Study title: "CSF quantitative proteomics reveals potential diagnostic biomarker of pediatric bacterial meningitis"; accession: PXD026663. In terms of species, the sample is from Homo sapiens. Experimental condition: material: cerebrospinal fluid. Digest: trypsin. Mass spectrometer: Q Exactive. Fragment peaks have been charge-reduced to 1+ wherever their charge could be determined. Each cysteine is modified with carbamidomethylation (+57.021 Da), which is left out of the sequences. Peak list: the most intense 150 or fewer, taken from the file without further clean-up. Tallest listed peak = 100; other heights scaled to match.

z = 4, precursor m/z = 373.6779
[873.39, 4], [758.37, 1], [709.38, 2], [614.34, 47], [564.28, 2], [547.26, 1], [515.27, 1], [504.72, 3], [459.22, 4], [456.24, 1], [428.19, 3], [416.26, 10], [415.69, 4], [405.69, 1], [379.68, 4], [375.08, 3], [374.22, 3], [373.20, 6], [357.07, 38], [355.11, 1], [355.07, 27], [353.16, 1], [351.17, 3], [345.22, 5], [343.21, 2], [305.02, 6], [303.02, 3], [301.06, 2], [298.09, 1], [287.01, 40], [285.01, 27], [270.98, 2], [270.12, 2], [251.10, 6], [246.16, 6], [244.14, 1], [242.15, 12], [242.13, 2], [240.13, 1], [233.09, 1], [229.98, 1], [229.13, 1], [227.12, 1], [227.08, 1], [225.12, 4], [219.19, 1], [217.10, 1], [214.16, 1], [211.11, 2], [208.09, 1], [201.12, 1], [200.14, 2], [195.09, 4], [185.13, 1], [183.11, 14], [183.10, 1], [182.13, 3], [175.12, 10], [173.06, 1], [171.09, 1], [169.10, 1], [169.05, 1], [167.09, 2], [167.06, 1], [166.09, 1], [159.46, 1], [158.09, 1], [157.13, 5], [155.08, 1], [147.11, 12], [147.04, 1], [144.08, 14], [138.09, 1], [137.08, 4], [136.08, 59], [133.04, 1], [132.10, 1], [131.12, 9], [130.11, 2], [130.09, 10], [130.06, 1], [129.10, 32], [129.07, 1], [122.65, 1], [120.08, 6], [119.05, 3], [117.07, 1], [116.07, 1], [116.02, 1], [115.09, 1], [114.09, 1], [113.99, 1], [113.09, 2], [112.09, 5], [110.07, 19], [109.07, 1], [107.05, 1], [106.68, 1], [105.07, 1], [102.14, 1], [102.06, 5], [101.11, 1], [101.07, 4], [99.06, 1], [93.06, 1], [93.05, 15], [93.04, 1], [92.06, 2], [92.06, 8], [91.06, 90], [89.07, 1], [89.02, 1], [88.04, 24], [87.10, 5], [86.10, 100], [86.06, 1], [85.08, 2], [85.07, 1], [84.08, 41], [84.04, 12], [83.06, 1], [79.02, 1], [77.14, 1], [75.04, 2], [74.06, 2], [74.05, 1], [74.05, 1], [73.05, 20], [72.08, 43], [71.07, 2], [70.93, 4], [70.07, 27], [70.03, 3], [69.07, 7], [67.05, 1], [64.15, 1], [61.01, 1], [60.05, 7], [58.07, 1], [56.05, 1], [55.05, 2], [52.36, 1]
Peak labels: 147.11 [y1], 74.06 [y1²⁺], 564.28 [y4], 351.17 [y5²⁺], 379.68 [y6²⁺], 873.39 [y7], 242.15 [b2], 456.24 [b4], 129.10 [y1-H2O], 130.09 [y1-NH3], 428.19 [y7-H2O²⁺], 225.12 [b2-NH3], 214.16 [a2], 72.08 [Imm-V], 84.04 [Imm-E-H2O], 84.08 [Imm-K-NH3], 86.10 [Imm-L/I], 88.04 [Imm-D], 101.07 [Imm-Q], 101.11 [Imm-K], 102.06 [Imm-E], 110.07 [Imm-H], 133.04 [Imm-C(cam)], 136.08 [Imm-Y], 85.08 [Imm-K-NH3 iso1], 87.10 [Imm-L/I iso1], 130.11 [y1-H2O iso1], 137.08 [Imm-Y iso1]
Peptide call: IQVDYDGHCKEK (0.99)
Modified residues: only the fixed ones; Molecular formula: C63H98N18O22S; Monoisotopic mass: 1490.6824 Da; Precursor mass error: +0.1 ppm; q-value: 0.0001; Order not fixed by the main ion series: I1-Q2, V3-D4, C9-E11